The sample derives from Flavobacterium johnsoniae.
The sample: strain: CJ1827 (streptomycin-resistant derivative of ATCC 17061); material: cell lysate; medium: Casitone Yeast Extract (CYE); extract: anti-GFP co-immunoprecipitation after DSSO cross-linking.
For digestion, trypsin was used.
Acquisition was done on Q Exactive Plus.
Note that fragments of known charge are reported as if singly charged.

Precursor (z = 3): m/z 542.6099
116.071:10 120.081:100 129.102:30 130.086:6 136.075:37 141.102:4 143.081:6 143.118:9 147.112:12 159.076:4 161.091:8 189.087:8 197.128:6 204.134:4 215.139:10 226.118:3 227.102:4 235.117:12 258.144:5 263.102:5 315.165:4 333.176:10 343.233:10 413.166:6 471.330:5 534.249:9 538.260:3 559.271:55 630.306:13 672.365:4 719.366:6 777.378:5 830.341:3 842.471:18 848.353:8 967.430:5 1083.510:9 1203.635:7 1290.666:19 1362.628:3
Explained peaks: y1+ +K at 147.11 | y3+ +PV at 343.23 | y4+ +K at 471.33 | y10+ at 1203.64 | y11+ +S at 1290.67 | y12++ +F at 719.37 | b2+ +ST at 189.09 | y1-H2O+ at 129.10 | y1-NH3+ at 130.09 | b12-H2O+ at 1362.63 | a2+ at 161.09 | imm F at 120.08
Rank 1: STFSNDENFIKPVK
P(correct): 90%
Not ruled out: none close
Chemical formula: C73H112N18O24
Backbone bonds with an ion: 6 of 13
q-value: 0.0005
Protein: Xylan alpha-1,2-glucuronidase (SAMN05444388_12217, A0A1M5W2L5)
Protein positions: 503-516
Taxon: Flavobacterium johnsoniae
Measured neutral mass: 1624.808 Da